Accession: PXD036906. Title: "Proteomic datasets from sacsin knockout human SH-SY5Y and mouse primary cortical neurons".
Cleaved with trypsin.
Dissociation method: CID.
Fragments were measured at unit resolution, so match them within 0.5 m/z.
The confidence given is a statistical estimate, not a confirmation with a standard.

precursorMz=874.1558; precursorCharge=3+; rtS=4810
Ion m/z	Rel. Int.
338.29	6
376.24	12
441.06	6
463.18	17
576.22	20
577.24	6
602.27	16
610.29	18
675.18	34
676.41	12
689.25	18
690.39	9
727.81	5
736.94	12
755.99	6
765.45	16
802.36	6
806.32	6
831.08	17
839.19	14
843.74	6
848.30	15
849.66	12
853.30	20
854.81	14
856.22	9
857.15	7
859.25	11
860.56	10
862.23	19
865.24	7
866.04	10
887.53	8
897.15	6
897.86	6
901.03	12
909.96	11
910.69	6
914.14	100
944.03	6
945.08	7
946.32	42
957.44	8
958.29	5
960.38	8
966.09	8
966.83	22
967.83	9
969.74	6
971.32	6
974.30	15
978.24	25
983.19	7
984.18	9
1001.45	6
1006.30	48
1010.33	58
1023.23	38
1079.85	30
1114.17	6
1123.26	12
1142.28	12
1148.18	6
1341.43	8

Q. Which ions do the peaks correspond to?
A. y1 +K(tmt) at 376.24 | y2 +S at 463.18 | y3 +I at 576.22 | y4 +L at 689.25 | y5 +L at 802.36 | y7 +GT at 960.38 | b5 at 856.22 | b13++ at 736.94 | b14++ +G at 765.45 | b15++ +M at 831.08 | b16++ +G at 859.25 | b17++ +T at 909.96 | b18++ +L at 966.83 | b19++ +L at 1023.23 | b20++ +I at 1079.85 | b21++ +S at 1123.26 | b13-H2O++ at 727.81 | b17-H2O++ at 901.03 | b18-H2O++ at 957.44 | y16++ or b5-NH3 at 839.19 | y3 isotope at 577.24 | y4 isotope at 690.39

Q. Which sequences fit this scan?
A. (tmt)-FQLTHSLGGGTGSGMGTLLISK(tmt), almost certain

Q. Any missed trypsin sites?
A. It has none.

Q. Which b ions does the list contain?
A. b5, b13, b14, b15, b16, b17, b18, b19, b20 and b21.

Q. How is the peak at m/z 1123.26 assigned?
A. m/z 1123.26 is assigned as b21++, that is, the first 21 residues (FQLTHSLGGGTGSGMGTLLIS), charge 2+.

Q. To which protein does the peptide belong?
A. Tubulin beta-3 chain (Tubb3, Q9ERD7), residues 133 to 154 (shared; other genes: 6).